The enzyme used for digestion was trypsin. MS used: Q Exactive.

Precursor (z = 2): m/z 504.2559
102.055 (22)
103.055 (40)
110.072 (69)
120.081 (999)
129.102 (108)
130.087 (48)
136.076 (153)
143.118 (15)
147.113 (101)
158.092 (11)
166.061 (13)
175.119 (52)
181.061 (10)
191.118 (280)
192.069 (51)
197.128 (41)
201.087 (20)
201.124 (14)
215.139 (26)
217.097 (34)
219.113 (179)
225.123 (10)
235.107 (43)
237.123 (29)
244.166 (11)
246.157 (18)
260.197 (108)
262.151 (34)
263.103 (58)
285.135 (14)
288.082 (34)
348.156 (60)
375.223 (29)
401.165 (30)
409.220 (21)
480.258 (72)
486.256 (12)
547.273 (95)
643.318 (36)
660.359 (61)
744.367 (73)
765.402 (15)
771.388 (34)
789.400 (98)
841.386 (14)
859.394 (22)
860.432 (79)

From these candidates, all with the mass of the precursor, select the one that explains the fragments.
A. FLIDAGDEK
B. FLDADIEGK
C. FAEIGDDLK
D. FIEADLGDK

The answer is C, FAEIGDDLK. Totals of matched b and y ions: 2 for A, 2 for B, 9 for C and 3 for D.

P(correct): 99%
Fragment matches: y1 = 147.113; y2 = 260.197; y3 = 375.223; y5 = 547.273; y6 = 660.359; y7 = 789.400; y8 = 860.432; b2 = 219.113; b3 = 348.156; y1-18 = 129.102; y1-17 = 130.087; y7-18 = 771.388; a2 = 191.118; int. AE = 201.087; int. GDD = 288.082; int. IGDD = 401.165; imm(E) = 102.055; imm(F) = 120.081